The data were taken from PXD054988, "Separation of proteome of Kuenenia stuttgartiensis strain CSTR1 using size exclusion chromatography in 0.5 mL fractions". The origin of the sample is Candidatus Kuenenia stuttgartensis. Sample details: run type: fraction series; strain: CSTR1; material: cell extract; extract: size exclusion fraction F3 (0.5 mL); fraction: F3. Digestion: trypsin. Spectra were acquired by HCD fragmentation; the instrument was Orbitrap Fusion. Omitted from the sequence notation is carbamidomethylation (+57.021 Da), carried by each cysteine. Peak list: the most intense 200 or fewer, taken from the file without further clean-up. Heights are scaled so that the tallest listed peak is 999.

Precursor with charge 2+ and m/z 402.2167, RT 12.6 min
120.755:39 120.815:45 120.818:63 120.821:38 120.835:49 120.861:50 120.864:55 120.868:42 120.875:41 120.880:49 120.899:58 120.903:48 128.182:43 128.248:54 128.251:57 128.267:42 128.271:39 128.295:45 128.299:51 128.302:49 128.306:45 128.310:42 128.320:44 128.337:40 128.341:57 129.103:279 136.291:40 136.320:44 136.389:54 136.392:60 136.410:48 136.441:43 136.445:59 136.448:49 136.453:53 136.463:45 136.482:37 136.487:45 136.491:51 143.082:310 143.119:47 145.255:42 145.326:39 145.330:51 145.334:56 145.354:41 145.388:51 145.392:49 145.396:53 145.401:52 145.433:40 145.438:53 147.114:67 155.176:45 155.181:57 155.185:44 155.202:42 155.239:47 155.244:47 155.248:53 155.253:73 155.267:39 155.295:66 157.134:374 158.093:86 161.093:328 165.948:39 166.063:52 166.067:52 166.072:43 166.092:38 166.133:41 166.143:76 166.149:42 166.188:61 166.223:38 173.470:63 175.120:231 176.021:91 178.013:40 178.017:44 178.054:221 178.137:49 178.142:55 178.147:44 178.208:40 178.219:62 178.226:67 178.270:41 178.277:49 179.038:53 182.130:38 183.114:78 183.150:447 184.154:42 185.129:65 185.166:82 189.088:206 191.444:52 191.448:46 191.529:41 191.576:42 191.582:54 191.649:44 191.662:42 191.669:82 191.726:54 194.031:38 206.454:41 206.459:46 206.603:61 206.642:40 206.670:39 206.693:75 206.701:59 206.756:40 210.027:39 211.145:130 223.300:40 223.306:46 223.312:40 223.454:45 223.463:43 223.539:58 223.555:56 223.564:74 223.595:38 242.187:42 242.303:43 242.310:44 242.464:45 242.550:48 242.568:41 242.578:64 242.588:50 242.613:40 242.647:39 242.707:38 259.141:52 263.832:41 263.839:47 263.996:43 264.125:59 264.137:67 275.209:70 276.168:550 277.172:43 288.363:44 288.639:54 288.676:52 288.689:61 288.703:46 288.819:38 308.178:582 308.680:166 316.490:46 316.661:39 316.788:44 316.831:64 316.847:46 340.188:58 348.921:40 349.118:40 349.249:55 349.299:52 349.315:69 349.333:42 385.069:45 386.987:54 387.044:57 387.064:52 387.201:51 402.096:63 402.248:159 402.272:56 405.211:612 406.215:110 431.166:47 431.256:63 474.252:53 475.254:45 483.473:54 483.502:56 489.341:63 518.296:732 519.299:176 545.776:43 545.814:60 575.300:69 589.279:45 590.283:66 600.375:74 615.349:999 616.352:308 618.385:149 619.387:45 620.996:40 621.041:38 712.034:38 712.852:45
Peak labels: 175.120 y1+ | 276.168 y2+ | 405.211 y3+ | 518.296 y4+ | 615.349 y5+ | 308.178 y5++ | 189.088 b2+ | 158.093 y1-NH3+ | 259.141 y2-NH3+ | 387.201 y3-H2O+ | 161.093 a2+ | 340.188 internal PIE | 277.172 y2+ M+1 | 308.680 y5++ M+1 | 406.215 y3+ M+1 | 519.299 y4+ M+1 | 616.352 y5+ M+1
Top candidate: STPIETR
Estimated confidence: 0.98
Modifications: none
Formula: C33H58N10O13
Theoretical neutral mass: 802.4185 Da
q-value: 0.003
Species: Kuenenia stuttgartiensis
Peptide ends: one end was not made by the enzyme